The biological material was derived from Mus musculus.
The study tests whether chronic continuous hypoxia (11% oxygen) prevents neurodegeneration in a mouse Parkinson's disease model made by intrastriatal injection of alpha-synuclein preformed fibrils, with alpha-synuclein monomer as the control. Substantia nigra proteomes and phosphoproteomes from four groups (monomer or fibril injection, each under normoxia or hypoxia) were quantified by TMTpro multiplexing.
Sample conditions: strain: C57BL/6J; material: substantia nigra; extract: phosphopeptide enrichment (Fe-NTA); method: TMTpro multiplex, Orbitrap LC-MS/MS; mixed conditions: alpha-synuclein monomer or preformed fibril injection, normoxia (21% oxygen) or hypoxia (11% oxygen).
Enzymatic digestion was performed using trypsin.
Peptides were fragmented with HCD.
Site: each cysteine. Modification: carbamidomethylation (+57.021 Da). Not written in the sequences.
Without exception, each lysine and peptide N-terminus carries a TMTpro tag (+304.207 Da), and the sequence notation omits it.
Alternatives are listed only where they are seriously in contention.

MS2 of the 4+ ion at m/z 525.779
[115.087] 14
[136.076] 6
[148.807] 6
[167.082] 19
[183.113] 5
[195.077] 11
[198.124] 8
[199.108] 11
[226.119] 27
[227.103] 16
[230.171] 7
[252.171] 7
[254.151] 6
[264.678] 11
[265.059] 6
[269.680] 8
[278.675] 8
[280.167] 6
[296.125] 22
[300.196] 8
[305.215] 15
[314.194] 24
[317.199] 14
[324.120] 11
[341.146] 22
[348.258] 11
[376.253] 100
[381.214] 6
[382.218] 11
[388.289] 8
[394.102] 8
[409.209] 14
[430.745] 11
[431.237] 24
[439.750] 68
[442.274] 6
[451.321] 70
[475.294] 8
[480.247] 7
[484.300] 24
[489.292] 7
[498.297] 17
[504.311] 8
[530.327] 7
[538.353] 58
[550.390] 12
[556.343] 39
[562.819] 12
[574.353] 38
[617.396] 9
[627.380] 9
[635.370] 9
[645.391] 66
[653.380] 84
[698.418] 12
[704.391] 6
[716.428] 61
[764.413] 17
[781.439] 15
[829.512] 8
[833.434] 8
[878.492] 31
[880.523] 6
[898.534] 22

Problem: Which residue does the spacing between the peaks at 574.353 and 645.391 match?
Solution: Delta = 71.038; match: alanine (A) (residue mass 71.037).

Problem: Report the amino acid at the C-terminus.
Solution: Lysine [K].

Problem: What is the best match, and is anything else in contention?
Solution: APTAALS[+79.9663]PEPQDSK
Reliability: 0.99

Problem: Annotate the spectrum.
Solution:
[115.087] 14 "unassigned"
[136.076] 6 "unassigned"
[148.807] 6 "unassigned"
[167.082] 19 "unassigned"
[183.113] 5 "unassigned"
[195.077] 11 "unassigned"
[198.124] 8 "int(PQ-CO)"
[199.108] 11 "int(PT)"
[226.119] 27 "int(PQ)"
[227.103] 16 "int(PE)"
[230.171] 7 "unassigned"
[252.171] 7 "unassigned"
[254.151] 6 "unassigned"
[264.678] 11 "unassigned"
[265.059] 6 "int(S[+79.9663]P)"
[269.680] 8 "y2 2+"
[278.675] 8 "unassigned"
[280.167] 6 "unassigned"
[296.125] 22 "unassigned"
[300.196] 8 "unassigned"
[305.215] 15 "tag ion"
[314.194] 24 "unassigned"
[317.199] 14 "unassigned"
[324.120] 11 "unassigned"
[341.146] 22 "int(PQD)"
[348.258] 11 "a1"
[376.253] 100 "b1"
[381.214] 6 "unassigned"
[382.218] 11 "y4-H2O 2+"
[388.289] 8 "unassigned"
[394.102] 8 "int(S[+79.9663]PE)"
[409.209] 14 "unassigned"
[430.745] 11 "y5-H2O 2+"
[431.237] 24 "y5-NH3 2+"
[439.750] 68 "y5 2+"
[442.274] 6 "unassigned"
[451.321] 70 "y1"
[475.294] 8 "unassigned"
[480.247] 7 "unassigned"
[484.300] 24 "unassigned"
[489.292] 7 "unassigned"
[498.297] 17 "unassigned"
[504.311] 8 "unassigned"
[530.327] 7 "unassigned"
[538.353] 58 "y2"
[550.390] 12 "unassigned"
[556.343] 39 "b3-H2O"
[562.819] 12 "unassigned"
[574.353] 38 "b3"
[617.396] 9 "a4"
[627.380] 9 "b4-H2O"
[635.370] 9 "y3-H2O"
[645.391] 66 "b4"
[653.380] 84 "y3"
[698.418] 12 "b5-H2O"
[704.391] 6 "unassigned"
[716.428] 61 "b5"
[764.413] 17 "y4-NH3"
[781.439] 15 "y4"
[829.512] 8 "b6"
[833.434] 8 "unassigned"
[878.492] 31 "y5"
[880.523] 6 "unassigned"
[898.534] 22 "b7-H3PO4"

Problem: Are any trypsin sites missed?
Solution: No.

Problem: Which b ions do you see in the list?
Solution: b1, b3, b4, b5 and b6.

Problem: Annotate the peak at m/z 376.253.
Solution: At m/z 376.253: b1, corresponding to the first residue (A), charge 1+.

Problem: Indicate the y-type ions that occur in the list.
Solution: y1, y2, y3, y4 and y5.